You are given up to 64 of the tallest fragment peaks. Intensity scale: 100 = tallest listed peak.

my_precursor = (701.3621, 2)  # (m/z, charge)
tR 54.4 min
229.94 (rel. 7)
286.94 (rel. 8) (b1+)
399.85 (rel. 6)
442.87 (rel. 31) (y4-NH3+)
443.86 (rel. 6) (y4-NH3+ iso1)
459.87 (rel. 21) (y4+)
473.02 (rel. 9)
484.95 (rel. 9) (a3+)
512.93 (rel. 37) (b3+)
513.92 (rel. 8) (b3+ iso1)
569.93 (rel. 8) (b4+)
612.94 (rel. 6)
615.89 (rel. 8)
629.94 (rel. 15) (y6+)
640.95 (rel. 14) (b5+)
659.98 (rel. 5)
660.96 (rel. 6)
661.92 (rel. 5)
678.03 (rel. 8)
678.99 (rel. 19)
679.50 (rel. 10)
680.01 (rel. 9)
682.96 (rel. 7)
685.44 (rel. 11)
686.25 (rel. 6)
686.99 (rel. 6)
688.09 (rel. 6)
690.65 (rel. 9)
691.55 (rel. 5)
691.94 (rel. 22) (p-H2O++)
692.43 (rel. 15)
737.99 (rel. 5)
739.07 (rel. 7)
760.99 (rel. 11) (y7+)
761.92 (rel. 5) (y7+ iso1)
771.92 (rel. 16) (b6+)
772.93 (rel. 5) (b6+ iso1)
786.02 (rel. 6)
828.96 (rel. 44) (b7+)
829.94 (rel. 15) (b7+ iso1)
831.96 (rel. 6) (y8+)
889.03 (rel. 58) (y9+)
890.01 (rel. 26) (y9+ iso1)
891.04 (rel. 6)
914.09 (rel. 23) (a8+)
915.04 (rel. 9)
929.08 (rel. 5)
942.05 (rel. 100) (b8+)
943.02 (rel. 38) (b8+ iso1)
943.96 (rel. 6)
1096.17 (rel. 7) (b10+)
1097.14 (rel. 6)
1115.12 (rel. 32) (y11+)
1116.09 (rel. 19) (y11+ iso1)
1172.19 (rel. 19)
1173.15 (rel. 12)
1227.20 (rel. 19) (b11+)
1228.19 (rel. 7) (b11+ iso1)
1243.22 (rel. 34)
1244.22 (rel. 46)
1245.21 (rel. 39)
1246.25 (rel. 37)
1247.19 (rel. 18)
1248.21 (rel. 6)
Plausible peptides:
- [+229.1629]-GPEGAMGLPGMR [99%]
Modifications: a TMT 6/10/11-plex tag on the N-terminus; Monoisotopic mass: 1400.7107 Da; Matched intensity: 59%; Protein: Collagen alpha-4(IV) chain (COL4A4, P53420); Position in protein: 1389-1400; Measured neutral mass: 1400.710 Da; Order not shown by the fragments: P2-E3, P9-G10

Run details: Organism(s): Homo sapiens. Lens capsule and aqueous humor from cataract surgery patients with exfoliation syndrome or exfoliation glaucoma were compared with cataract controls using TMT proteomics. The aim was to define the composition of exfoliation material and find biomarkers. The sample: material: lens capsule; fraction: 23% acetonitrile elution step. Peptides were produced with trypsin as the protease. Instrument: Orbitrap Fusion, CID. Low-resolution MS/MS; allow 0.5 m/z on fragment masses.